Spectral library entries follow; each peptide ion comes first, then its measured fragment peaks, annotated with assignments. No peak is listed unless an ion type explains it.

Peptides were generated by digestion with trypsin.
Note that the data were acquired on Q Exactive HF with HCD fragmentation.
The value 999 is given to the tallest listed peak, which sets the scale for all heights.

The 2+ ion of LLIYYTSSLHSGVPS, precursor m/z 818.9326
136.076	262	immonium Y
185.092	67	y2-H2O
199.181	543	a2
203.103	999	y2
227.176	884	b2
249.161	133	int(IY-CO)
277.157	110	int(IY)
299.140	53	int(YY-CO)
327.135	67	int(YY)
340.260	180	b3
381.188	119	int(HSGV)
390.241	71	int(LIY)
440.218	77	int(IYY)
553.302	56	int(LIYY)
583.283	105	y6
870.431	37	y9
971.472	69	y10
1134.546	83	y11
1297.599	72	y12
1335.699	48	b12
1434.771	52	b13
ID confidence: confident